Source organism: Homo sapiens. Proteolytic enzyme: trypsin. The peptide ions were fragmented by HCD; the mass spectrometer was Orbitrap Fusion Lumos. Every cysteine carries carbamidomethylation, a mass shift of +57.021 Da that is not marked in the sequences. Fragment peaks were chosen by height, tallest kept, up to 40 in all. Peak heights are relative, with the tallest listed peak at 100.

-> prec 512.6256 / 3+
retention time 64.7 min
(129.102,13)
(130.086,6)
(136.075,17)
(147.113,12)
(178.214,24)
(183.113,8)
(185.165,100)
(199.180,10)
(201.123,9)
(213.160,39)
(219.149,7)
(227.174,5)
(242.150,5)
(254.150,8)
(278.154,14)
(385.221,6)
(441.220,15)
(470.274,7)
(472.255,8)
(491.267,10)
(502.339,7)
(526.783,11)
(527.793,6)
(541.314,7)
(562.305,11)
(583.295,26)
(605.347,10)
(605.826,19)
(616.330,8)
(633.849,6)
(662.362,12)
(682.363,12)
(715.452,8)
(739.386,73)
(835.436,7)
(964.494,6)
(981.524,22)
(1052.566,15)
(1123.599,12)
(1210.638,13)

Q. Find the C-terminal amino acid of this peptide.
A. Residue: lysine (K).

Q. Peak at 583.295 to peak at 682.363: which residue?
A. The observed gap, 99.068, agrees with the residue mass of valine (V), 99.068.

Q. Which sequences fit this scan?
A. {"VIISAAK[GG]GVAAYMK": "99%"}

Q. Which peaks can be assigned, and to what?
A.
mz,ion
129.102,y1-H2O
130.086,y1-NH3
136.075,immonium Y
147.113,y1
183.113,int(IS-H2O)
185.165,a2
201.123,int(IS)
213.160,b2
242.150,int(VAA)
278.154,y2
385.221,int(AAK[GG])
441.220,y3
470.274,int(AK[GG]GV)
472.255,int(SAAK[GG])
491.267,y8++
526.783,y9++
562.305,y10++
583.295,y5
605.826,y11++
662.362,y12++
682.363,y6
739.386,y7
964.494,y8-NH3
981.524,y8
1052.566,y9
1123.599,y10
1210.638,y11